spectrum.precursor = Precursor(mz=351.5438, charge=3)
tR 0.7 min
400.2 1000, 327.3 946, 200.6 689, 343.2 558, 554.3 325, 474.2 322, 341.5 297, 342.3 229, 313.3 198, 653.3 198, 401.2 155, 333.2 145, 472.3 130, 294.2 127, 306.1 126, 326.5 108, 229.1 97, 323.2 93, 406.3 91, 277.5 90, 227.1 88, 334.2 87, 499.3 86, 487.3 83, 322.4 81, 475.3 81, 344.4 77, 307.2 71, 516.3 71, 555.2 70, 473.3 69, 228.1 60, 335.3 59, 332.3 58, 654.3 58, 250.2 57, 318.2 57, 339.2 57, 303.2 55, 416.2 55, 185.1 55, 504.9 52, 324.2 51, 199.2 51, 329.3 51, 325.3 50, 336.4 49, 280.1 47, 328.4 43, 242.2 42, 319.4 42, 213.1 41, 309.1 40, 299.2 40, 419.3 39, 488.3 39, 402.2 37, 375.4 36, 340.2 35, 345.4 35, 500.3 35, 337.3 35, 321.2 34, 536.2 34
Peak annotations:
303.2	y3
400.2	y4
200.6	y4++
499.3	y5
406.3	y8++
242.2	b3
554.3	b6
277.5	b6++
653.3	b7
327.3	b7++
401.2	y4 13C
500.3	y5 13C
555.2	b6 13C
654.3	b7 13C
Match: AGILAQVPAGR
Assignment confidence: high, 90%
Modifications: none | Elemental formula: C46H81N15O13 | Calculated mass: 1051.6138 Da | Error: -4.0 ppm | Intensity explained: 46% | Bond coverage: 4 of 10 | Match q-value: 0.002 | Residues the ladder does not order: A1-I3, L4-Q6, A9-R11

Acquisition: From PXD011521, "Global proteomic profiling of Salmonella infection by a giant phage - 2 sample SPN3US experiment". For digestion, trypsin was used. The peptides were measured on LTQ Orbitrap Velos. The fragment scans are low resolution (about ±0.5 m/z).